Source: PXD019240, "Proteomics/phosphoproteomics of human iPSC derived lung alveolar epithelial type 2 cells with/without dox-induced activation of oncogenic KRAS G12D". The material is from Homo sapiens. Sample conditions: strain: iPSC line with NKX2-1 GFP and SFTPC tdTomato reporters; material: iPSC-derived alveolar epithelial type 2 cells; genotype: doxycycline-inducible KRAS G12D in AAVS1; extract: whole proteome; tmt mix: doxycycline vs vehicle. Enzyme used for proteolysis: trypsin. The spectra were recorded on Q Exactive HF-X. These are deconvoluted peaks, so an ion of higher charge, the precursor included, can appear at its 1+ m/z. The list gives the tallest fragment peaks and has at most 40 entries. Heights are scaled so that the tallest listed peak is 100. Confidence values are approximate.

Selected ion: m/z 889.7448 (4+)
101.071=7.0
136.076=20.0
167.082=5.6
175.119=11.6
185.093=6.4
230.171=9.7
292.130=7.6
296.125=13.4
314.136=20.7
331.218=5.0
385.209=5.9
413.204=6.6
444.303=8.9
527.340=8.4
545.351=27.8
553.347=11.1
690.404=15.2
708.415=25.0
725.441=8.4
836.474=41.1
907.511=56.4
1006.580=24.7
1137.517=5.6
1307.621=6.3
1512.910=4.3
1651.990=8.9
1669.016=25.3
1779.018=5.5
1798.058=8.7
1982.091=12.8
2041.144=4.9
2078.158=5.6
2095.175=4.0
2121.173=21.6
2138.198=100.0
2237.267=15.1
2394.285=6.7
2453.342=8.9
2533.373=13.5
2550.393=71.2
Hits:
1. [+229.1629]-TITYQAVPSEVPNEEPK[+229.1629]VATAYRPPALR: secure
PTMs: a TMT 6/10/11-plex tag on the N-terminus and a TMT 6/10/11-plex tag on K17
Elemental formula: C155[13C]8H261N39[15N]2O47
From protein: Eukaryotic translation initiation factor 2A (EIF2A, Q9BY44)
Position in protein: 425-452
Precursor neutral mass: 3554.950 Da
Matched peaks: y17+ 2138.198, y21+ 2550.393, b6+ 907.511, b5+ 836.474, b3+ 545.351, y13+ 1669.016, b4+ 708.415, b7+ 1006.580, y17-NH3+ 2121.173, int. PSE 314.136, imm Y 136.076, b4-H2O+ 690.404, y18+ 2237.267, y21-NH3+ 2533.373, int. PSE-H2O 296.125, y1+ 175.119, y5+ 553.347, intact tag 230.171, b2+ 444.303, y20+ 2453.342, y13-NH3+ 1651.990, y14+ 1798.058, b3-H2O+ 527.340, int. YQ 292.130, imm Q 101.071, int. VPSE 413.204, int. PS 185.093, int. PS-H2O 167.082, b1+ 331.218, y16+ 2041.144